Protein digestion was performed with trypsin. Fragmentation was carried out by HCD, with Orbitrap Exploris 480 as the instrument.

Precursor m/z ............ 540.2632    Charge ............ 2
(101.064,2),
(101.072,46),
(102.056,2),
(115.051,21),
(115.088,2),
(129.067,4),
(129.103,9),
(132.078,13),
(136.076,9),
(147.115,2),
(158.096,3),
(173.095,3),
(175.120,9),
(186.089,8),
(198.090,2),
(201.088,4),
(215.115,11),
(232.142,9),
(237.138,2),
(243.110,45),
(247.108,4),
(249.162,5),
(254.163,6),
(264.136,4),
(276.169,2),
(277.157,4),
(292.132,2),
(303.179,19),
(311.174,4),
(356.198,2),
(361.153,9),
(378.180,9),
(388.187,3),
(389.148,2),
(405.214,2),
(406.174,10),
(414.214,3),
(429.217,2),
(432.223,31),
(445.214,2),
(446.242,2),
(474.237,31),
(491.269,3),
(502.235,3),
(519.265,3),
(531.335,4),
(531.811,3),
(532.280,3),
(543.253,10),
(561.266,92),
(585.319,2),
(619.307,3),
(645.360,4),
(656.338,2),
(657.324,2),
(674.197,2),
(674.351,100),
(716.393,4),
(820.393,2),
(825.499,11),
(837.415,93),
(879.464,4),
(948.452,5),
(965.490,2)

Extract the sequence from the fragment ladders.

In neutral form, the 2+ precursor at m/z 540.2632 has a mass of 1078.512 Da.

y series | from C-terminus | start H2O + H+ (19.018):
y1 175.120: +156.102 = R
y2 232.142: +57.022 = G
y3 303.179: +71.037 = A
y4 432.223: +129.044 = E
y5 561.266: +129.043 = E
y6 674.351: +113.085 = L/I
y7 837.415: +163.064 = Y
Spacing between the final y ion and MH+: 242.10 = possibly N + Q (order not shown)

b series, read from the N-terminus, beginning at a proton (1.007):
b 115.051: +114.044 = maybe N, or G + G
b 243.110: +128.059 = Q
b 406.174: +163.064 = Y
b 519.265: +113.091 = L/I

These steps get as far as [gap 114.044]QYLEEAGR, leaving the gaps open. Any L could be I.

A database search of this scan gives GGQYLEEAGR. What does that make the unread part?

Gap 114.044 -> GG (114.043)
Peptide mass: 1078.504 Da (calculated).

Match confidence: 0.99
Fragment annotation: y1 +R = 175.12, y2 +G = 232.14, y3 +A = 303.18, y4 +E = 432.22, y5 +E = 561.27, y6 +L = 674.35, y7 +Y = 837.42, b2 +GG = 115.05, b3 +Q = 243.11, b4 +Y = 406.17, b5 +L = 519.27, y1-NH3 = 158.10, y4-H2O = 414.21, y5-H2O = 543.25, y6-H2O = 656.34, y6-NH3 = 657.32, y7-NH3 = 820.39, y8-NH3 = 948.45, y8-H2O++ = 474.24, b4-NH3 = 389.15, b5-NH3 = 502.24, a3 = 215.12, a4 = 378.18, int AG = 129.07, int EA-CO = 173.10, int GQ = 186.09, int EA = 201.09, int YL-CO = 249.16, int QY-CO = 264.14, int YL = 277.16, int QY = 292.13, int QYL = 405.21, immonium Q = 101.07, immonium E = 102.06, immonium Y = 136.08